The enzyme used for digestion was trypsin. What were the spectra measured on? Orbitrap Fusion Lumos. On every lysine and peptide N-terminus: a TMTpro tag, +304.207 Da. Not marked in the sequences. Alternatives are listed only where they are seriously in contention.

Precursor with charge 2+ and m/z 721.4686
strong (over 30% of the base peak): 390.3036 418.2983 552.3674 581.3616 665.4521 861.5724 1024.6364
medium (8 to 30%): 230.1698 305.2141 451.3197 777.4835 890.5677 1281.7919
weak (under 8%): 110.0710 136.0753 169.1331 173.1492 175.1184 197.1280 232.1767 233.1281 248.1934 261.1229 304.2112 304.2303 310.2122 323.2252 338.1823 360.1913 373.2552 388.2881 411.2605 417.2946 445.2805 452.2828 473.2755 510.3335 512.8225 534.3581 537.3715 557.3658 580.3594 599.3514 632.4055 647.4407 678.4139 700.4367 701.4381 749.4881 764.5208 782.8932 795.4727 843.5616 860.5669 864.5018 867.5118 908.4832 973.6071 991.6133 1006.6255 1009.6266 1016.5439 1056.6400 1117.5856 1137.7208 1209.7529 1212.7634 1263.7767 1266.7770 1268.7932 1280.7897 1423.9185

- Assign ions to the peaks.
  imm Y (136.0753), internal PV-CO (169.1331), internal PV (197.1280), internal YP-CO (233.1281), internal YP (261.1229), whole tag (305.2141), internal PVL (310.2122), internal YPV (360.1913), a1 (390.3036), internal PVLT (411.2605), b1 (418.2983), y1 (451.3197), internal YPVL (473.2755), y6++ (512.8225), y2-H2O (534.3581), y2 (552.3674), b2 (581.3616), y3-H2O (647.4407), y3 (665.4521), b3 (678.4139), a4 (749.4881), y4 (764.5208), b4 (777.4835), y5-H2O (843.5616), y5 (861.5724), b5 (890.5677), b6-H2O (973.6071), b6 (991.6133), y6-H2O (1006.6255), y6 (1024.6364)

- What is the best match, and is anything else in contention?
  LYPVLTK
Chance of being right: 99%
Also possible: -

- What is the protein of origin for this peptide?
  Peroxisomal membrane protein 2 (Pxmp2, P42925), residues 31 to 37.